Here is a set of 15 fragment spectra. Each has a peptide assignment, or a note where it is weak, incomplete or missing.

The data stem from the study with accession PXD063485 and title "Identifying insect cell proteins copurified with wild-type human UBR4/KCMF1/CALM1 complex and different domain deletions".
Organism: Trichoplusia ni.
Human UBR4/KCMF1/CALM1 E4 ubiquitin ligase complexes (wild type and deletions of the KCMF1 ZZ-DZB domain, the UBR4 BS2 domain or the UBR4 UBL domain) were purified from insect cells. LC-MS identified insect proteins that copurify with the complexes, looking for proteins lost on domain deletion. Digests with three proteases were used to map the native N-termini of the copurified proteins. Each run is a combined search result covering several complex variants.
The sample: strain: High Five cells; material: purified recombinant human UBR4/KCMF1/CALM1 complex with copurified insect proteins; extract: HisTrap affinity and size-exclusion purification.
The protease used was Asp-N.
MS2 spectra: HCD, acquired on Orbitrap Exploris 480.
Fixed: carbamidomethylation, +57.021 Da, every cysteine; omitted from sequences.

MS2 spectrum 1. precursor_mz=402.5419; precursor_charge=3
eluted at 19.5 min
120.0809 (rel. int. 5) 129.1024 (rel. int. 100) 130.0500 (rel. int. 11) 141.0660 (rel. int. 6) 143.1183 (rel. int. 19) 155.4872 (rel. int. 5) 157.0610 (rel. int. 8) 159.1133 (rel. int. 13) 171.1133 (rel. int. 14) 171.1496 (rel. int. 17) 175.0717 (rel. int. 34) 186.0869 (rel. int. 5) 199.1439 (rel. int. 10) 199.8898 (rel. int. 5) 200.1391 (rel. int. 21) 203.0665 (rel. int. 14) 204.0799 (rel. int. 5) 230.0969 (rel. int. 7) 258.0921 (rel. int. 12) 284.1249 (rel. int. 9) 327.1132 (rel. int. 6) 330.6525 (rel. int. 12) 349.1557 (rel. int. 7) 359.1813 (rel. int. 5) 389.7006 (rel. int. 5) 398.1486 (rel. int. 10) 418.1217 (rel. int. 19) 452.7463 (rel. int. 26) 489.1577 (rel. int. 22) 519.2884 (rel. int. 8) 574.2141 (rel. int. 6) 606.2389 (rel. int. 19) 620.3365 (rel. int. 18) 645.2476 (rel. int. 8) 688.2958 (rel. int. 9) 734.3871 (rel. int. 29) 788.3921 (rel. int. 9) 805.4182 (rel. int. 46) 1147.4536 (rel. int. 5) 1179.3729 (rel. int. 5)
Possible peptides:
* DSVVANTERSK | 99%
Calculated mass: 1204.6048 Da; Precursor error: -0.8 ppm; Observed mass: 1204.604 Da
Identified fragments:
- y1-18, 129.1024
- a2, 175.0717
- b2, 203.0665
- b3-18, 284.1249
- y6-17(2+), 359.1813
- y8(2+), 452.7463
- y4, 519.2884
- y5, 620.3365
- y6, 734.3871
- y7-17, 788.3921
- y7, 805.4182

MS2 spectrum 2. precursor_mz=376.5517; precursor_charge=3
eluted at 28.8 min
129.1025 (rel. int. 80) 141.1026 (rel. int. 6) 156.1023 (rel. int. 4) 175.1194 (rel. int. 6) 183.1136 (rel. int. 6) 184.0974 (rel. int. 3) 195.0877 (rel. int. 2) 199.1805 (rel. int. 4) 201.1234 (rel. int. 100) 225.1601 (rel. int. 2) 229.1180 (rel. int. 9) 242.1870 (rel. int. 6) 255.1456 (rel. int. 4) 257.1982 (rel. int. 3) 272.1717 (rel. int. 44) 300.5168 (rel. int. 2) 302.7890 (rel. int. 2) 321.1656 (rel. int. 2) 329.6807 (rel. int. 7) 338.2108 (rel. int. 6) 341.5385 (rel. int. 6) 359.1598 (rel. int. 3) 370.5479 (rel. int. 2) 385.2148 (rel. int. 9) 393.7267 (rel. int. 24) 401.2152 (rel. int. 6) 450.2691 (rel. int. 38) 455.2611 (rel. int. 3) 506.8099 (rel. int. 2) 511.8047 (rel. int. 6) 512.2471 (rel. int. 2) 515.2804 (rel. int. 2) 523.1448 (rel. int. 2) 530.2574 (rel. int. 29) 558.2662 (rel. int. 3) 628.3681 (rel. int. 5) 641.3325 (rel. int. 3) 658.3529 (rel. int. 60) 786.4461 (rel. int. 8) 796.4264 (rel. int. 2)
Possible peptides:
* DLLKKEEPR | 99%
Calculated mass: 1126.6346 Da; Precursor error: -1.2 ppm; Observed mass: 1126.633 Da
Identified fragments:
- y1, 175.1194
- a2, 201.1234
- b2, 229.1180
- int LK, 242.1870
- y2-17, 255.1456
- int KK, 257.1982
- y2, 272.1717
- y7(3+), 300.5168
- y5-17(2+), 321.1656
- y5(2+), 329.6807
- y8(3+), 338.2108
- prec-18(3+), 370.5479
- y6-17(2+), 385.2148
- y6(2+), 393.7267
- y3, 401.2152
- y7(2+), 450.2691
- y8(2+), 506.8099
- y4-18, 512.2471
- int KKEE, 515.2804
- y4, 530.2574
- y5, 658.3529
- y6, 786.4461

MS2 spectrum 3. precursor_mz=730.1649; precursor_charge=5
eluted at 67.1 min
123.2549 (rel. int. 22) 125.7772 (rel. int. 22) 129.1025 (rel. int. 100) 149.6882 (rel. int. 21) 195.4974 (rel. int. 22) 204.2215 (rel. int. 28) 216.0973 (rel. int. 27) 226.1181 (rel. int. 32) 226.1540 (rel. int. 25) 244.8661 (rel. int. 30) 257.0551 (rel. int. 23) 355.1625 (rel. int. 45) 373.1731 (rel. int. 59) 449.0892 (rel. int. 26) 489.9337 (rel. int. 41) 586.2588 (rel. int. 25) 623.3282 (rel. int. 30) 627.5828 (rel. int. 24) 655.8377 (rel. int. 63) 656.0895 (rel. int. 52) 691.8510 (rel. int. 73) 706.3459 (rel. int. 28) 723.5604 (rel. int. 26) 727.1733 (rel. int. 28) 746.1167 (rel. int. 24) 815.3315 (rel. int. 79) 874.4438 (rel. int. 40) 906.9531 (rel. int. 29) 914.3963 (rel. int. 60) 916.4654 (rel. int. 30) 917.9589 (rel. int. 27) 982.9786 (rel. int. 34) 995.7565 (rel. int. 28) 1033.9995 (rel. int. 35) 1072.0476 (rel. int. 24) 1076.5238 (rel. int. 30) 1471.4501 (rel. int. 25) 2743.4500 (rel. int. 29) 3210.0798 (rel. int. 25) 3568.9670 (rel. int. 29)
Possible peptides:
* DKEPKAPDKSATNISTEDSKLIHNLVNDQHTNS | 90%
Calculated mass: 3645.7871 Da; Precursor error: +0.3 ppm; Observed mass: 3645.788 Da
Identified fragments:
- b2-18, 226.1181
- b3-18, 355.1625
- b3, 373.1731
- y5, 586.2588
- b13(2+), 691.8510
- y7, 815.3315
- b17(2+), 906.9531
- y8, 914.3963
- y16(2+), 917.9589
- y19(2+), 1076.5238

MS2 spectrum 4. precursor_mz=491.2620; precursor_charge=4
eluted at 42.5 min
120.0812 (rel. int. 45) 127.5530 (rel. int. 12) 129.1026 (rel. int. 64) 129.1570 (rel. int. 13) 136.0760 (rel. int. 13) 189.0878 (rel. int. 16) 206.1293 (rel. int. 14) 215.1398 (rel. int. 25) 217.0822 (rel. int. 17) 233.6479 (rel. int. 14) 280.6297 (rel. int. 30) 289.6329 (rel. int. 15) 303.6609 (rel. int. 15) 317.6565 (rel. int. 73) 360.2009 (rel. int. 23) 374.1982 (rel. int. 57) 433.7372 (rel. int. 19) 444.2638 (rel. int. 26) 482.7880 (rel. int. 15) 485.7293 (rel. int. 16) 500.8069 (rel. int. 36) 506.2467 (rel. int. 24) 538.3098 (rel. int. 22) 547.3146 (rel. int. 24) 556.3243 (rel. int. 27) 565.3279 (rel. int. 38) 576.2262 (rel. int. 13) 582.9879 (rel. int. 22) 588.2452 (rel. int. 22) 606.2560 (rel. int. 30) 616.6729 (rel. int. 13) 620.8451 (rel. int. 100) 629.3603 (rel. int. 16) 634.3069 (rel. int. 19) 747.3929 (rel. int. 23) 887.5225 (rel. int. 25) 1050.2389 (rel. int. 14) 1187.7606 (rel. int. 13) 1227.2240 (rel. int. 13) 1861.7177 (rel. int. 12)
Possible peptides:
* DTKTCVQEITAHRKKF | 90%
Calculated mass: 1961.0153 Da; Precursor error: +1.8 ppm; Observed mass: 1961.019 Da
Identified fragments:
- immonium F, 120.0812
- a2, 189.0878
- b2, 217.0822
- y7(2+), 444.2638
- y8(2+), 500.8069
- y9-18(2+), 556.3243
- y9(2+), 565.3279
- b5-18, 588.2452
- b5, 606.2560
- y10-17(2+), 620.8451
- y10(2+), 629.3603
- y7, 887.5225

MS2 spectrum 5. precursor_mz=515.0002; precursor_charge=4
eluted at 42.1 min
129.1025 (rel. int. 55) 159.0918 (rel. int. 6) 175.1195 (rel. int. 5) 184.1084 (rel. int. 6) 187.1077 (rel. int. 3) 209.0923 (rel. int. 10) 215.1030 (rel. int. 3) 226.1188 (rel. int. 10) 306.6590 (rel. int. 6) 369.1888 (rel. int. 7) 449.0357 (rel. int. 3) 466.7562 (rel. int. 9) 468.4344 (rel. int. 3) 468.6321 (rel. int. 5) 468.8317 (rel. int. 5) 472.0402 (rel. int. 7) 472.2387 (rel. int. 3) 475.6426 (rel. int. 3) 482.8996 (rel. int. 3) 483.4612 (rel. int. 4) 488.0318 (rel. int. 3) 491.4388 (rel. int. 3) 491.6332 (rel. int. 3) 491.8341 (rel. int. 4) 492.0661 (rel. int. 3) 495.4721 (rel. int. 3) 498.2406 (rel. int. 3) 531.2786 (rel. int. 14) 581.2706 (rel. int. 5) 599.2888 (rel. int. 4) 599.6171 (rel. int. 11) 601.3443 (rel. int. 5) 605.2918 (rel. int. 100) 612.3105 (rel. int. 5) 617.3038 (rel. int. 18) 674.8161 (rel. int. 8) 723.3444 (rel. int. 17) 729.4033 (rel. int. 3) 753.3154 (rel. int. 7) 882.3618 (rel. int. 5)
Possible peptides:
* DKPRDPDGDEWQSVTRR | 90%
Calculated mass: 2055.9722 Da; Precursor error: -0.3 ppm; Observed mass: 2055.972 Da
Identified fragments:
- immonium W, 159.0918
- y1, 175.1195
- int SV, 187.1077
- b2-18, 226.1188
- b5(2+), 306.6590
- int PRD, 369.1888
- y7(2+), 466.7562
- y8(2+), 531.2786
- int PRDPD, 581.2706
- y5-17, 601.3443
- y15(3+), 605.2918
- b5, 612.3105
- y10(2+), 617.3038
- y11(2+), 674.8161
- y12(2+), 723.3444
- y6-17, 729.4033

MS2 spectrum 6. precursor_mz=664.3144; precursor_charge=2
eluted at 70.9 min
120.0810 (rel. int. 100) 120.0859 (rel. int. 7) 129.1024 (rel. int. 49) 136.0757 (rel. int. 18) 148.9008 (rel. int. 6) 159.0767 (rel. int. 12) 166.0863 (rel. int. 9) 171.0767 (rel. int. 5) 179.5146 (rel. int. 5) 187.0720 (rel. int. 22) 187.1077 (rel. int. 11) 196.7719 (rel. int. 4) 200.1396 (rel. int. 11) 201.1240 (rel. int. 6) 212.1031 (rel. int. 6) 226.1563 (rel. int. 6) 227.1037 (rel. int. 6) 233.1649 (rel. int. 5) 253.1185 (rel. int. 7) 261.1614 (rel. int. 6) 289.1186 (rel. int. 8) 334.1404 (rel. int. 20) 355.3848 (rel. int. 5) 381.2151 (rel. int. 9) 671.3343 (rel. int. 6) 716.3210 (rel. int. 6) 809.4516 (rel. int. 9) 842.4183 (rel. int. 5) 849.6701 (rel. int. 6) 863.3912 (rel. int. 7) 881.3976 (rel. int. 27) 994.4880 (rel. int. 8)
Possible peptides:
* DAFLGEDQAKSF | 99%
Calculated mass: 1326.6092 Da; Precursor error: +3.8 ppm; Observed mass: 1326.614 Da
Identified fragments:
- immonium F, 120.0810
- a2, 159.0767
- y1, 166.0863
- b2, 187.0720
- int AK, 200.1396
- int FL-28, 233.1649
- y2, 253.1185
- int FL, 261.1614
- b3, 334.1404
- y3, 381.2151
- y8-18, 863.3912
- y8, 881.3976
- y9, 994.4880

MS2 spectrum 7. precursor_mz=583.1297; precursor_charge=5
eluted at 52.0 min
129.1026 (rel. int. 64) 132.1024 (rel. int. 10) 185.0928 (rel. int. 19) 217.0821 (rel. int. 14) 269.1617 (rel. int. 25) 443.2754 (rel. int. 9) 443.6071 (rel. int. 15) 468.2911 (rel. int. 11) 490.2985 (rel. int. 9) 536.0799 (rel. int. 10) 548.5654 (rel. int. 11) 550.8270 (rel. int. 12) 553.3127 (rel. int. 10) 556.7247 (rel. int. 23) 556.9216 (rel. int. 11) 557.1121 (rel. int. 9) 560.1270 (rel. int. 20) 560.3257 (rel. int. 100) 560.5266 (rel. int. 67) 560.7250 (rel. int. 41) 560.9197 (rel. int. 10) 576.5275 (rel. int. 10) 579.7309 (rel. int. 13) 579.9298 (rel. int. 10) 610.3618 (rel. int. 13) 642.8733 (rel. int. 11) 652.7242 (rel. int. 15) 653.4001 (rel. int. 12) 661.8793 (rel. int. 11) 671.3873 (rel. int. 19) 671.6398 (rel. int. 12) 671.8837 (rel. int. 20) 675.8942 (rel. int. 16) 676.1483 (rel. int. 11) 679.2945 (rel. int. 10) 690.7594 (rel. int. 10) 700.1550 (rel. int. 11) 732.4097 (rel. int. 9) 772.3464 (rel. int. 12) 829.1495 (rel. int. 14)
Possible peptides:
* DPSKTNEAIKKDKEVKVKEYLAKHL | 90%
Calculated mass: 2910.6179 Da; Precursor error: -2.0 ppm; Observed mass: 2910.612 Da
Identified fragments:
- y1, 132.1024
- a2, 185.0928
- y2, 269.1617
- y11(3+), 443.2754
- y11(3+) iso1, 443.6071
- y4, 468.2911
- y9(2+), 550.8270
- y24(5+), 560.1270
- prec-17(5+), 579.7309
- prec-17(5+) iso1, 579.9298
- y16(3+), 652.7242
- b7, 772.3464

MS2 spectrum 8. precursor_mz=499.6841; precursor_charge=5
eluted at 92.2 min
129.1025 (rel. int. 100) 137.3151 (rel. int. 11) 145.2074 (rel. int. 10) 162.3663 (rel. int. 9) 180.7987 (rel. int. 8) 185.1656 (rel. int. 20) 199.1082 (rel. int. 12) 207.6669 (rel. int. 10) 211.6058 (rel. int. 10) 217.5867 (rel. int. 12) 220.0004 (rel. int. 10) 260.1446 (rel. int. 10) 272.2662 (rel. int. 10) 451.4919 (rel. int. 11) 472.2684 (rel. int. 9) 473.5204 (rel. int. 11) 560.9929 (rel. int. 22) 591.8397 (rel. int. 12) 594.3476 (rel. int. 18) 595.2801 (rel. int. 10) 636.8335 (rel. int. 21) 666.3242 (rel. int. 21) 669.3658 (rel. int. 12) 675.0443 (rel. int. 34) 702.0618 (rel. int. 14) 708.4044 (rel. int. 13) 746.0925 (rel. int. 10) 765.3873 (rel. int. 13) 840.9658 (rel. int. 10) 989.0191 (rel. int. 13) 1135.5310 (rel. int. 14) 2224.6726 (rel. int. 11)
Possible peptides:
* MKLVDQVVRSFKVAKVFRENT | 90%
Calculated mass: 2493.3890 Da; Precursor error: -1.9 ppm; Observed mass: 2493.384 Da
Identified fragments:
- b2, 260.1446
- y14(3+), 560.9929
- y5, 666.3242
- y17(3+), 675.0443
- y6, 765.3873

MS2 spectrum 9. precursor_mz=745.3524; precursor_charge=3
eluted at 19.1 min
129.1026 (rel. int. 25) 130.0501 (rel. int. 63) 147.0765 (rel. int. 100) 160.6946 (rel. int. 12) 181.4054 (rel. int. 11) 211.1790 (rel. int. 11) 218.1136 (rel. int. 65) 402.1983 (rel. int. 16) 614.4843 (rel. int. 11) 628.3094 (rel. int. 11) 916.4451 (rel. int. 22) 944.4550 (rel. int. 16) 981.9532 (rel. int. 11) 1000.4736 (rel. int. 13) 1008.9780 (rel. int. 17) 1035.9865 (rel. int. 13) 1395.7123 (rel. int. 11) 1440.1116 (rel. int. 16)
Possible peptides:
* DSKAKPVKESETNEGTEGEAQ | 60%
Observed mass: 2233.035 Da
Identified fragments:
- y1-17, 130.0501
- y1, 147.0765
- y2, 218.1136
- b4, 402.1983
- b18(2+), 944.4550
- b19(2+), 1008.9780
- b20-17(2+), 1035.9865

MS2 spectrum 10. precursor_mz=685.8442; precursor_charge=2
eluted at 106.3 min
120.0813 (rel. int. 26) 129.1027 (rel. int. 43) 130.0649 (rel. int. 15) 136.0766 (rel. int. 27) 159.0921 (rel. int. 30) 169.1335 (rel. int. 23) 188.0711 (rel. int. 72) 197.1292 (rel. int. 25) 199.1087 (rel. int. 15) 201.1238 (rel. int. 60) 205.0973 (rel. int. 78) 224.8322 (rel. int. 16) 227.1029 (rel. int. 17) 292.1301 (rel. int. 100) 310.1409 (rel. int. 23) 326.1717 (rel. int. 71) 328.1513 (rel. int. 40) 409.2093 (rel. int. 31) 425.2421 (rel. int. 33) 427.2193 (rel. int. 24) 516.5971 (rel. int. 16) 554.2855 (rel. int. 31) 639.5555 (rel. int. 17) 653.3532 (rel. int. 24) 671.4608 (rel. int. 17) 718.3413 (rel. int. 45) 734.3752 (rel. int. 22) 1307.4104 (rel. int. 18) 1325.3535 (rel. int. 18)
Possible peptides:
* DLPVEVPETVSW | 99%
Calculated mass: 1369.6765 Da; Precursor error: -2.0 ppm; Observed mass: 1369.674 Da
Identified fragments:
- immonium W, 159.0921
- int PV-28, 169.1335
- int PV, 197.1292
- int PE-28, 199.1087
- a2, 201.1238
- y1, 205.0973
- int PE, 227.1029
- y2, 292.1301
- int PET-18, 310.1409
- b3, 326.1717
- int PET, 328.1513
- b4, 425.2421
- int VPET, 427.2193
- b5, 554.2855
- b6, 653.3532
- y6, 718.3413

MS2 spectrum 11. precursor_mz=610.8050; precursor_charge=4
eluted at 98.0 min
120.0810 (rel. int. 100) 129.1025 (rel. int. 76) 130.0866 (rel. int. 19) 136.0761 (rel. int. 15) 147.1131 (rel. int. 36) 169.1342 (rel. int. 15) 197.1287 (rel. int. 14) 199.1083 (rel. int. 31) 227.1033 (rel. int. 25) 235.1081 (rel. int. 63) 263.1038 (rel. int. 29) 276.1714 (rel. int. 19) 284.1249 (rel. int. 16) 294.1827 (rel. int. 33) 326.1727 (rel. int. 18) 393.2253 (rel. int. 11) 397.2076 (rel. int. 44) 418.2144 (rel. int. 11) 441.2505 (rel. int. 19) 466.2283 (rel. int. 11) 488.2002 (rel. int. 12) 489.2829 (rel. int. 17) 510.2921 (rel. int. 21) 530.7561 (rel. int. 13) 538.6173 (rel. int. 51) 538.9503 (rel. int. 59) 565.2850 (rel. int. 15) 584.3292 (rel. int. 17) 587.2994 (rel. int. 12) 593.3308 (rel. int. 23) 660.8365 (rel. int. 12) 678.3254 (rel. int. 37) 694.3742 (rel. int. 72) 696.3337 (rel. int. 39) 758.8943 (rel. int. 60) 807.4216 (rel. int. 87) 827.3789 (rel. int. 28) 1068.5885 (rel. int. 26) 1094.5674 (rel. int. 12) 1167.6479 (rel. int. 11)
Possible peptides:
* DFFKSAMPEGYVQERTIFFK | 99%
Calculated mass: 2439.1933 Da; Precursor error: -1.0 ppm; Observed mass: 2439.191 Da
Identified fragments:
- immonium F, 120.0810
- y1-18, 129.1025
- y1-17, 130.0866
- immonium Y, 136.0761
- y1, 147.1131
- int PE-28, 199.1083
- int PE, 227.1033
- a2, 235.1081
- b2, 263.1038
- y2-18, 276.1714
- int PEG, 284.1249
- y2, 294.1827
- int KSAM, 418.2144
- y3, 441.2505
- y13(3+), 538.6173
- y13(3+) iso1, 538.9503
- y9(2+), 584.3292
- b6-18, 678.3254
- y11(2+), 694.3742
- b6, 696.3337
- y12(2+), 758.8943
- y13(2+), 807.4216
- b7, 827.3789
- y8, 1068.5885
- y9, 1167.6479

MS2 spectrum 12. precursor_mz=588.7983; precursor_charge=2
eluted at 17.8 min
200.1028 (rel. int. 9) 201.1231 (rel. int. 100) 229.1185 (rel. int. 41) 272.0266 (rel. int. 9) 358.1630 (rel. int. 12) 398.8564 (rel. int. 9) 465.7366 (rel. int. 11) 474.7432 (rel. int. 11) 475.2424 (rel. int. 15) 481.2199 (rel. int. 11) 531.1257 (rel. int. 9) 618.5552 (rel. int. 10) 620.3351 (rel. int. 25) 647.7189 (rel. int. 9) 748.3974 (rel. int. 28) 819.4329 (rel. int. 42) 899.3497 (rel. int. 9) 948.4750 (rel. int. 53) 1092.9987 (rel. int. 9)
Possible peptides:
* DIEAQSERTK | 90%
Calculated mass: 1175.5782 Da; Precursor error: +3.2 ppm; Observed mass: 1175.582 Da
Identified fragments:
- int AQ, 200.1028
- a2, 201.1231
- b2, 229.1185
- b3, 358.1630
- y8-18(2+), 465.7366
- y8(2+), 474.7432
- y5, 620.3351
- y6, 748.3974
- y7, 819.4329
- y8, 948.4750

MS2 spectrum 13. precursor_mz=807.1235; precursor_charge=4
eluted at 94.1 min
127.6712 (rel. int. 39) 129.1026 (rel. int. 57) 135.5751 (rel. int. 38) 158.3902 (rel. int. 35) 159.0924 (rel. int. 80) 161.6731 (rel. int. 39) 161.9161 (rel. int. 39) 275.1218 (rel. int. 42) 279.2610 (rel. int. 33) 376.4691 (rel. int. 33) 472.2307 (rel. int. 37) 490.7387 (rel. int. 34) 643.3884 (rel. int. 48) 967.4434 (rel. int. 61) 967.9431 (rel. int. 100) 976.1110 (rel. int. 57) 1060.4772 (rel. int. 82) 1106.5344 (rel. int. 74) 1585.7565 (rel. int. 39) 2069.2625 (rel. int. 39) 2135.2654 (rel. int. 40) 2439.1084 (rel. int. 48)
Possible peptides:
* DWSLREGYVWAEDKEHCEEYGRLLNA | 60%
Observed mass: 3224.465 Da
Identified fragments:
- immonium W, 159.0924
- y6, 643.3884
- y16(2+), 967.4434
- y16(2+) iso1, 967.9431
- y17(2+), 1060.4772
- b9, 1106.5344
- y20, 2439.1084

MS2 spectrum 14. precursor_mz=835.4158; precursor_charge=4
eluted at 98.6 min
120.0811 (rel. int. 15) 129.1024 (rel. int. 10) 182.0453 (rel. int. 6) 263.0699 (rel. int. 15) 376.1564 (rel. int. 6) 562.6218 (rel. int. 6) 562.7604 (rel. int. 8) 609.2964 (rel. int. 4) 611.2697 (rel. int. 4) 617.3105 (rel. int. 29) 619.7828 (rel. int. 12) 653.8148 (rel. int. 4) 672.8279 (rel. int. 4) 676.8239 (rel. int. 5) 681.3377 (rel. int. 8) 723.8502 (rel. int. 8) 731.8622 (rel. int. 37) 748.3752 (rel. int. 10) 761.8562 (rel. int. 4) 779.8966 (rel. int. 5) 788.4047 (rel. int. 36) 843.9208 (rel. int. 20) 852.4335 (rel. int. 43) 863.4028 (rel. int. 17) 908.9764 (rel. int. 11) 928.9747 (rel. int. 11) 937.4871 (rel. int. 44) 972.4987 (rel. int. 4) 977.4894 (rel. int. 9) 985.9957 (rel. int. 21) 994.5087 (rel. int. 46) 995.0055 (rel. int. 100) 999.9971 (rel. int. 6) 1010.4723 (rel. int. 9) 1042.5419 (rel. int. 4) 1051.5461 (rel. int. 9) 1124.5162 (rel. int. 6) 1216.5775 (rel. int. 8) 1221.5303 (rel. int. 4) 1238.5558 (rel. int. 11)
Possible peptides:
* DM(ox)LKMLDFNNINGLQLTQPATQGGYGGRRN | 98%
Calculated mass: 3337.6296 Da; Precursor error: +1.4 ppm; Observed mass: 3337.634 Da
Identified fragments:
- immonium F, 120.0811
- b2, 263.0699
- b3, 376.1564
- b9(2+), 562.7604
- b10-17(2+), 611.2697
- y12(2+), 617.3105
- b10(2+), 619.7828
- y13-17(2+), 672.8279
- y13(2+), 681.3377
- y14(2+), 731.8622
- b6, 748.3752
- b13(2+), 761.8562
- y15-17(2+), 779.8966
- y15(2+), 788.4047
- y16-17(2+), 843.9208
- y16(2+), 852.4335
- b7, 863.4028
- y17(2+), 908.9764
- y18-17(2+), 928.9747
- y18(2+), 937.4871
- y19-17(2+), 985.9957
- y19(2+), 994.5087
- y19(2+) iso1, 995.0055
- b8, 1010.4723
- y20-17(2+), 1042.5419
- b9, 1124.5162
- y12-17, 1216.5775
- b10-17, 1221.5303
- b10, 1238.5558

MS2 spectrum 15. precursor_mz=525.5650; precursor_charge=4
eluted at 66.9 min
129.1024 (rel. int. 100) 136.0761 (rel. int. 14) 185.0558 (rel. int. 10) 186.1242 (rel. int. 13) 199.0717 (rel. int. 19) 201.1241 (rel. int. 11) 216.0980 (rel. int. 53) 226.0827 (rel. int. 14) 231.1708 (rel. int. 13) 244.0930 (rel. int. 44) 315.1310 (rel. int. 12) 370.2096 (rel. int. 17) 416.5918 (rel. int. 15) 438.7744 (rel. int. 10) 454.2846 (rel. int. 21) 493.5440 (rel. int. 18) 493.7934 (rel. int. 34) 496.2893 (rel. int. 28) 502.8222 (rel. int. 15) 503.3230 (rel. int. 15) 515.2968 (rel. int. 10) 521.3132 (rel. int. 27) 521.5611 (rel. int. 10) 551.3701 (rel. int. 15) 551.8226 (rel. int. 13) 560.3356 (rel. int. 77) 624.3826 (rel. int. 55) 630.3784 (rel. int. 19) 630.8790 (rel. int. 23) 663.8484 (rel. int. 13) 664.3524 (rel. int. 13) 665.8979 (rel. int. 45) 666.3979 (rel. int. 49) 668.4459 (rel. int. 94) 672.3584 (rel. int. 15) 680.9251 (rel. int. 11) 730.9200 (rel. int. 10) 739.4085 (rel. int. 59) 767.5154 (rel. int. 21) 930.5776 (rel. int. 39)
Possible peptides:
* PREIKDIKDFLLTARRK | 90%
Calculated mass: 2098.2375 Da; Precursor error: -3.1 ppm; Observed mass: 2098.231 Da
Identified fragments:
- y1-18, 129.1024
- b6(2+), 370.2096
- y10(3+), 416.5918
- y11(3+), 454.2846
- b4, 496.2893
- y8(2+), 502.8222
- y8(2+) iso1, 503.3230
- prec-17(4+), 521.3132
- prec-17(4+) iso1, 521.5611
- y9-17(2+), 551.8226
- y9(2+), 560.3356
- b5, 624.3826
- y11(2+), 680.9251
- b6, 739.4085